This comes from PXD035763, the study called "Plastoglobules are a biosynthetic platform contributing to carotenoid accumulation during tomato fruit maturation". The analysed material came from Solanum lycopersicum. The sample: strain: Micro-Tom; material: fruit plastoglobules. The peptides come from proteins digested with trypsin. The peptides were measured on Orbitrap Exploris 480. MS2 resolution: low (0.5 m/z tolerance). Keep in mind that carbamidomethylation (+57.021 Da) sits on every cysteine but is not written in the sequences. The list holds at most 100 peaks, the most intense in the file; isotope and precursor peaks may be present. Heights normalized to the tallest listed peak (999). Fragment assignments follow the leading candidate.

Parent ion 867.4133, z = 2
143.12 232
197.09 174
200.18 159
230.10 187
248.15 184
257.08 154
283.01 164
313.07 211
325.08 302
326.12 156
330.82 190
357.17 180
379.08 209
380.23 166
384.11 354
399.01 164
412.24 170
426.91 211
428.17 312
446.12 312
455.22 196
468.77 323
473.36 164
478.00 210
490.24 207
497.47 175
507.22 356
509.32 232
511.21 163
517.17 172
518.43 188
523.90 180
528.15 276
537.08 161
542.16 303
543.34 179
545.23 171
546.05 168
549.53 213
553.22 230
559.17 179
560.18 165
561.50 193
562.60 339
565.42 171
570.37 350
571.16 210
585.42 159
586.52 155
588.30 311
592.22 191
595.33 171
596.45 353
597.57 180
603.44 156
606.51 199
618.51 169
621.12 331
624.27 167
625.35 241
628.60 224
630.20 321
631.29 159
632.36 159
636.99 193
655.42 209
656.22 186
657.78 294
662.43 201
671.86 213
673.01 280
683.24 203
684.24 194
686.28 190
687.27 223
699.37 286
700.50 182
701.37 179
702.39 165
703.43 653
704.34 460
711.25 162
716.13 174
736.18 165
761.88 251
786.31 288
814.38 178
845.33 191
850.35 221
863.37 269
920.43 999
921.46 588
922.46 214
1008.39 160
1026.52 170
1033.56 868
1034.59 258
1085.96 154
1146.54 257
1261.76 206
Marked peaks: [(143.12, "b2"), (230.10, "b3"), (248.15, "y2"), (379.08, "y3"), (384.11, "b5-18"), (455.22, "b6-18"), (473.36, "b6"), (490.24, "y4-17"), (507.22, "y4"), (588.30, "b7"), (703.43, "y6"), (814.38, "b9"), (863.37, "y7"), (920.43, "y8"), (921.46, "y8 isotope"), (1033.56, "y9"), (1034.59, "y9 isotope"), (1146.54, "y10"), (1261.76, "y11")]
Match: AASDGADIIGCPVQMTK (0.99)
Mods: only the fixed ones; Molecular formula: C71H120N20O26S2; Monoisotopic mass: 1732.8124 Da; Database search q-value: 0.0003; Protein match: glycerophosphodiester phosphodiesterase (LOC101262834, A0A3Q7HFP1); Measured neutral mass: 1732.812 Da; Order taken from the database: D4-A6, P12-V13, T16-K17